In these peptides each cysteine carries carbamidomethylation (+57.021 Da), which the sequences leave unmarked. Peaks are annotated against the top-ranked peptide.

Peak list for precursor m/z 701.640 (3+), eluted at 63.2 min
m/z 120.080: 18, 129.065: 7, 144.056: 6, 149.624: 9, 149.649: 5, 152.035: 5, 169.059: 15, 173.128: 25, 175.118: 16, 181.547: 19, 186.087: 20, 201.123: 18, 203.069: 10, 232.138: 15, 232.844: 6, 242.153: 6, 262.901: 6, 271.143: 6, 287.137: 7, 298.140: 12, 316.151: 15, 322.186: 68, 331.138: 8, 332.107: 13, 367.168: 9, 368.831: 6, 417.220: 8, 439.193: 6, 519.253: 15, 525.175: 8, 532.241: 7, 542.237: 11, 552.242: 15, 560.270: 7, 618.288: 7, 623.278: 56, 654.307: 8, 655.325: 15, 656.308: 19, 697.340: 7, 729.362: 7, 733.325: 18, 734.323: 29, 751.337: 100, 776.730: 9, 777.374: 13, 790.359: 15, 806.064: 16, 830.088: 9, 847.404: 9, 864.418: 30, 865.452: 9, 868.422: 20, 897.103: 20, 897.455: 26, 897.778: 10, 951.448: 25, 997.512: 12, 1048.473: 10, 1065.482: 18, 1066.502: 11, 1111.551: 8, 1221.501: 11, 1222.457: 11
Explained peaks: 175.118 y1, 322.186 y2, 552.242 y4, 623.278 y5, 751.337 y6, 864.418 y7, 951.448 y8, 1065.482 y9, 733.325 y6-H2O, 367.168 y6-H2O²⁺, 847.404 y7-NH3, 1048.473 y9-NH3, 542.237 b5-H2O, 1222.457 b11-NH3, 173.128 int. SI-CO, 201.123 int. SI, 120.080 immonium F
Rank 1: QTCGLCGNFNSIQADDFR (90%)
Molecular formula: C86H131N27O31S2
Calculated mass: 2101.8946 Da
Explained intensity: 46%
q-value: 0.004
Protein match: Mucin-5AC (MUC5AC, P98088)
Species: Homo sapiens
Neutral mass: 2101.898 Da
Cleavage: one end was not made by the enzyme
Order not fixed by the main ion series: Q1-F9

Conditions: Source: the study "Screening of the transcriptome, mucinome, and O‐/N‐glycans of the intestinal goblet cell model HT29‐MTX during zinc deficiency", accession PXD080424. organism=Homo sapiens. Proteins were subjected to digestion with trypsin. Precursors were fragmented using HCD; instrument: Orbitrap Eclipse.